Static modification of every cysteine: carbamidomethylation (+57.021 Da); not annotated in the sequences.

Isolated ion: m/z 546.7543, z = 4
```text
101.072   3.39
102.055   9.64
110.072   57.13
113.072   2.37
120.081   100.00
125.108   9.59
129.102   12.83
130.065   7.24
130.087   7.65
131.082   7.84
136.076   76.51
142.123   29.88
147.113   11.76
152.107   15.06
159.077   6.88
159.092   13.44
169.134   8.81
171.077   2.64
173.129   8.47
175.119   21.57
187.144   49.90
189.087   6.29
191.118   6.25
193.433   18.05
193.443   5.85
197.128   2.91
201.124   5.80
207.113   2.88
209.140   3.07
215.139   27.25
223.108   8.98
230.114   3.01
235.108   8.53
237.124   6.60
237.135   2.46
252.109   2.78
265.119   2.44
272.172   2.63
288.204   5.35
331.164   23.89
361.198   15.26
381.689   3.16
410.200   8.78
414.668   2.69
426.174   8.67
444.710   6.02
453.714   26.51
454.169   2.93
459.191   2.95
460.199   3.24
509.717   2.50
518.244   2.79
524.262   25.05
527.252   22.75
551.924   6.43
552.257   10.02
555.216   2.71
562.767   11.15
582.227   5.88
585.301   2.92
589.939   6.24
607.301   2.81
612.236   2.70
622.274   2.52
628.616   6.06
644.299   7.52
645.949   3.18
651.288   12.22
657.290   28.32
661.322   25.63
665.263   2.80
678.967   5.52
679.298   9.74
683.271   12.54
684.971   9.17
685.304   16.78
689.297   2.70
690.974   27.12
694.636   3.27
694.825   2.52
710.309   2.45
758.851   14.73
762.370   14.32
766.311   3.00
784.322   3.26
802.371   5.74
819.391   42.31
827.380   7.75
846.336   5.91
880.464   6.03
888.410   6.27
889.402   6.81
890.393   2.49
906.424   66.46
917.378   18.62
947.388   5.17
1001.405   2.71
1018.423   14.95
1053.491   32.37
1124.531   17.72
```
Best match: LTSDNHGATYAFSGTHYWR
Probability correct: 99%
Alternative assignments: n/a
Formula: C98H134N28O30; Monoisotopic mass: 2182.9821 Da; Precursor mass error: +2.8 ppm; Share of listed intensity explained: 70%; Bond coverage: 16 of 18; From protein: Hemopexin (HPX, P02790); Residues: 266-284; Stretches of unproven order: S3-D4, G7-A8
Annotation: imm H = 110.072 | imm F = 120.081 | internal GT-CO = 131.082 | imm Y = 136.076 | internal GT = 159.077 | imm W = 159.092 | internal TS-H2O = 171.077 | y1 = 175.119 | a2 = 187.144 | internal TS = 189.087 | b2-H2O = 197.128 | internal YA-CO = 207.113 | b2 = 215.139 | internal GAT = 230.114 | internal YA = 235.108 | internal TY-CO = 237.124 | internal NH = 252.109 | internal TY = 265.119 | y4²⁺ = 331.164 | y2 = 361.198 | y5²⁺ = 381.689 | y6²⁺ = 410.200 | y7-H2O²⁺ = 444.710 | y7²⁺ = 453.714 | internal SDNH = 454.169 | y8-H2O²⁺ = 518.244 | y3 = 524.262 | y8²⁺ = 527.252 | y14³⁺ = 551.924 | y14³⁺ 13C = 552.257 | y9²⁺ = 562.767 | y15³⁺ = 589.939 | y10²⁺ = 644.299 | y17³⁺ = 657.290 | y4 = 661.322 | y18³⁺ = 690.974 | y11²⁺ = 694.825 | y13²⁺ = 758.851 | y5 = 762.370 | y6-NH3 = 802.371 | y6 = 819.391 | y14²⁺ = 827.380 | y7-H2O = 888.410 | y7-NH3 = 889.402 | y7 = 906.424 | y8 = 1053.491 | y9 = 1124.531

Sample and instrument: Organism: Homo sapiens. Experimental condition: material: blood plasma. MS/MS fragmentation: HCD.